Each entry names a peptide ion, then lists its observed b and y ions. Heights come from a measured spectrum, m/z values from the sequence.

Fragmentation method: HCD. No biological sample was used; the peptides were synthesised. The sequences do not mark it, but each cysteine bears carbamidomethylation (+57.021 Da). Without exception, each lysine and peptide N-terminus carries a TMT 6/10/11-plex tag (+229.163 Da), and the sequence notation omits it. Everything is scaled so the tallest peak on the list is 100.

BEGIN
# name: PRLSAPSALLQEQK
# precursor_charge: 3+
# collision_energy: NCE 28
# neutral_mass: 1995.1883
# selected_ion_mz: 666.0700
mass & Rel. Int. % & Ion \\
376.276 & 33 & y1+ \\
381.221 & 8 & y4++ \\
437.763 & 8 & y5++ \\
504.334 & 33 & y2+ \\
505.303 & 42 & b8++ \\
561.845 & 100 & b9++ \\
618.387 & 75 & b10++ \\
633.377 & 58 & y3+ \\
682.417 & 50 & b11++ \\
746.938 & 33 & b12++ \\
761.435 & 50 & y4+ \\
874.520 & 17 & y5+ \\
1009.599 & 8 & b8+ \\
1122.683 & 17 & b9+ \\
END

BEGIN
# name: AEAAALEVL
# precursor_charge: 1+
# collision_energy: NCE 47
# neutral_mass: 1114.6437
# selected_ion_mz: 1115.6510
mass & Rel. Int. % & Ion \\
231.170 & 1 & y2+ \\
301.207 & 45 & b1+ \\
430.250 & 100 & b2+ \\
473.297 & 27 & y4+ \\
501.287 & 72 & b3+ \\
544.334 & 18 & y5+ \\
572.324 & 50 & b4+ \\
615.371 & 6 & y6+ \\
643.361 & 17 & b5+ \\
756.445 & 1 & b6+ \\
END

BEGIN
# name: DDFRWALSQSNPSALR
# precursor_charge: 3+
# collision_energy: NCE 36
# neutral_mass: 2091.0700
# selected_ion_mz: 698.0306
mass & Rel. Int. % & Ion \\
175.119 & 74 & y1+ \\
272.166 & 6 & y5++ \\
288.203 & 6 & y2+ \\
345.197 & 19 & b1+ \\
359.240 & 4 & y3+ \\
382.200 & 34 & b4++ \\
446.272 & 4 & y4+ \\
460.224 & 100 & b2+ \\
475.240 & 4 & b5++ \\
510.759 & 9 & b6++ \\
543.325 & 26 & y5+ \\
567.301 & 9 & b7++ \\
607.292 & 6 & b3+ \\
610.817 & 6 & b8++ \\
657.368 & 6 & y6+ \\
674.846 & 9 & b9++ \\
718.362 & 11 & b10++ \\
744.400 & 13 & y7+ \\
775.383 & 26 & b11++ \\
816.934 & 49 & y14++ \\
867.426 & 6 & b13++ \\
872.458 & 4 & y8+ \\
874.447 & 9 & y15++ \\
902.944 & 4 & b14++ \\
959.490 & 15 & y9+ \\
1072.575 & 2 & y10+ \\
END

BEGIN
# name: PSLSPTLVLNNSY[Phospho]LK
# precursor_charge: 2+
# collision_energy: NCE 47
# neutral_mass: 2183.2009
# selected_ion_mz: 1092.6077
mass & Rel. Int. % & Ion \\
327.223 & 2 & b1+ \\
376.276 & 60 & y1+ \\
414.255 & 100 & b2+ \\
489.360 & 19 & y2+ \\
527.339 & 50 & b3+ \\
614.371 & 61 & b4+ \\
711.424 & 2 & b5+ \\
732.389 & 4 & y3+ \\
812.472 & 26 & b6+ \\
819.422 & 6 & y4+ \\
925.556 & 16 & b7+ \\
933.464 & 3 & y5+ \\
1024.624 & 8 & b8+ \\
1137.708 & 2 & b9+ \\
END